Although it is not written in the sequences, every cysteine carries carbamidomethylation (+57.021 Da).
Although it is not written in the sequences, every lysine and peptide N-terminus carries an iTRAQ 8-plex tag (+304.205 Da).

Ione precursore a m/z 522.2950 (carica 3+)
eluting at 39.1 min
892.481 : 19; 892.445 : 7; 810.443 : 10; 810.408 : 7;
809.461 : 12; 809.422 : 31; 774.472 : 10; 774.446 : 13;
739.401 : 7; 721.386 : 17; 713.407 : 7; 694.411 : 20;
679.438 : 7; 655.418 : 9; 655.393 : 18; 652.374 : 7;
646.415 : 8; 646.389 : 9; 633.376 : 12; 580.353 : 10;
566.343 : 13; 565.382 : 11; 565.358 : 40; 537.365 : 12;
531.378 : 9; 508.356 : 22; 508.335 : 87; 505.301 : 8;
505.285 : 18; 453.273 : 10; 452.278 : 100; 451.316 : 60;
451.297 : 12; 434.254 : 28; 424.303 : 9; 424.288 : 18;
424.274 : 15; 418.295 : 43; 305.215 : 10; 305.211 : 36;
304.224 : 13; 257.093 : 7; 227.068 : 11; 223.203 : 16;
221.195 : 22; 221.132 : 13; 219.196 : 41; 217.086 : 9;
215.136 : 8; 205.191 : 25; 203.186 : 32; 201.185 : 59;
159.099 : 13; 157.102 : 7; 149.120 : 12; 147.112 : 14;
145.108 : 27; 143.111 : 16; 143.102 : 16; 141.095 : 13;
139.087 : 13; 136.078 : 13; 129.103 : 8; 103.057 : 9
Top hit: FLEDTFGK (almost certain, 99%)
Formula: C59[13C]14H113N15[15N]2O20
Precursor error: -8.1 ppm
Share of listed intensity explained: 36%
Bond coverage: 7 of 7
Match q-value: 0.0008
Stretches of unproven order: none
Fragment annotation: 451.316 -> y1 +K, 508.335 -> y2 +G, 655.418 -> y3 +F, 452.278 -> b1 +F, 565.358 -> b2 +L, 694.411 -> b3 +E, 809.422 -> b4 +D, 892.481 -> b5-H2O, 424.288 -> a1, 537.365 -> a2, 305.211 -> tag ion

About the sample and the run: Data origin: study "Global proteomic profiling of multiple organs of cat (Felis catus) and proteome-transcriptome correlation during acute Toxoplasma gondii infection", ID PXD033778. Sample from Felis catus. Sample details: time: 7 days post-infection. Proteins were digested with trypsin. Analysis was carried out on TripleTOF 5600.